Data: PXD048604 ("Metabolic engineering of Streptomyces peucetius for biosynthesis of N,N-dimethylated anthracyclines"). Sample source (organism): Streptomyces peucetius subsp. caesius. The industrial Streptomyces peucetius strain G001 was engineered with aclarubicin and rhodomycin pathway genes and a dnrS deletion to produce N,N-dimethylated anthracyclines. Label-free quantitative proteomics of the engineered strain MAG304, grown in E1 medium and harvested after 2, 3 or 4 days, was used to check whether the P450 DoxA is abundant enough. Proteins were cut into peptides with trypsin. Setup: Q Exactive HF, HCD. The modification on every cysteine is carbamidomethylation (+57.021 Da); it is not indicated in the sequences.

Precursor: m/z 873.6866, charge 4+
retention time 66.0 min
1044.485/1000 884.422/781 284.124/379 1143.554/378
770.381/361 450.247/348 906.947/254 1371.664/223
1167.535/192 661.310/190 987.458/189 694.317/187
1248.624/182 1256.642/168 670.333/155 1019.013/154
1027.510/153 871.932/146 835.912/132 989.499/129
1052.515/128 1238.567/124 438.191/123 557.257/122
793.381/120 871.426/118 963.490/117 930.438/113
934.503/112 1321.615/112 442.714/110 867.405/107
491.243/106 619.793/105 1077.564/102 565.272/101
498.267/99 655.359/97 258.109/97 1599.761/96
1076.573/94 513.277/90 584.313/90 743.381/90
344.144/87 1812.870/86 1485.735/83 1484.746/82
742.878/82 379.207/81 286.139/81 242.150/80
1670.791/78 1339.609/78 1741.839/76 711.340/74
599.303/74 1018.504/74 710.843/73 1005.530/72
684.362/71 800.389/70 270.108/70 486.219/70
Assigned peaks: 379.207 = y3, 450.247 = y4, 565.272 = y5, 694.317 = y6, 793.381 = y7, 930.438 = y8, 987.458 = y9, 1044.485 = y10, 1143.554 = y11, 1256.642 = y12, 1371.664 = y13, 1484.746 = y14, 742.878 = y14++, 1599.761 = y15, 800.389 = y15++, 1670.791 = y16, 835.912 = y16++, 1741.839 = y17, 871.426 = y17++, 1812.870 = y18, 906.947 = y18++, 963.490 = y19++, 1027.510 = y20++, 513.277 = b4, 584.313 = b5, 655.359 = b6, 770.381 = b7, 884.422 = b8, 442.714 = b8++, 491.243 = b9++, 1052.515 = b10, 1167.535 = b11, 1238.567 = b12, 619.793 = b12++, 1339.609 = b13, 1018.504 = y20-H2O++, 1019.013 = y20-NH3++, 867.405 = b8-NH3, 1321.615 = b13-H2O, 661.310 = b13-H2O++, 710.843 = b14-H2O++, 711.340 = b14-NH3++, 242.150 = int(QI), 258.109 = int(QE), 284.124 = int(PAD), 344.144 = int(DLD), 743.381 = y14++ M+1, 871.932 = y17++ M+1
Possible identities:
1. VRQEAADNPADATVQIAAADLDLVGGHVEDAFGR, firm
Modifications: none
Molecular formula: C148H235N45O53
Neutral mass: 3490.717 Da
Order not shown by the fragments: V1-E4, F32-R34